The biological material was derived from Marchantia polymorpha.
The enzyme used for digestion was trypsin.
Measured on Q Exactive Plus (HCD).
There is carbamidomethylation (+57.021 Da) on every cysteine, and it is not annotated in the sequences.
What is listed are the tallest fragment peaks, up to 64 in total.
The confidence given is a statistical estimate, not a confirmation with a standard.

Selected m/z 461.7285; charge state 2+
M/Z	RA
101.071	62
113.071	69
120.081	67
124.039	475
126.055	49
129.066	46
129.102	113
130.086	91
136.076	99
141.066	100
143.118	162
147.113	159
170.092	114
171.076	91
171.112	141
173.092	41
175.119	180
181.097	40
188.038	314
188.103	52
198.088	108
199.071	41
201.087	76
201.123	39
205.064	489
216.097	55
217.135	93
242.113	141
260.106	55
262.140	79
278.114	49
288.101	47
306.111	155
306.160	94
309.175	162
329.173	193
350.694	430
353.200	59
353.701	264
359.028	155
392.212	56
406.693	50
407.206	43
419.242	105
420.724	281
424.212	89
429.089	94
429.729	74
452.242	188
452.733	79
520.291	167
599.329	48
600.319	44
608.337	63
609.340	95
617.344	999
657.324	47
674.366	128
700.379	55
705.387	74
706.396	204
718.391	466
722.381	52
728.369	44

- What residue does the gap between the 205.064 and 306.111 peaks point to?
  Measured gap 101.047 versus residue mass 101.048: a match to threonine (T).

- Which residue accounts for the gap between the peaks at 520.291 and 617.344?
  Delta = 97.053; match: proline (P) (residue mass 97.053).

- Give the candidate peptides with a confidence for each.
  {"GM(ox)TPTLMR": 0.99}

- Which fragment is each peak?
  617.344 [y(5)]; 205.064 [b(2)]; 718.391 [y(6)]; 350.694 [y(6)-H2O++]; 175.119 [y(1)]; 520.291 [y(4)]; 309.175 [y(5)++]; 306.111 [b(3)]; 242.113 [b(3)-CH4SO]; 419.242 [y(3)]; 141.066 [b(2)-CH4SO]; 306.160 [y(2)]; 424.212 [y(7)-H2O++]; 429.729 [precursor-CH4SO++]; 700.379 [y(6)-H2O]; 278.114 [a(3)]; 599.329 [y(5)-H2O]; 288.101 [b(3)-H2O]; 600.319 [y(5)-NH3]

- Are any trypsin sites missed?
  No missed sites.

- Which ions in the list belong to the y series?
  y1, y2, y3, y4, y5 and y6.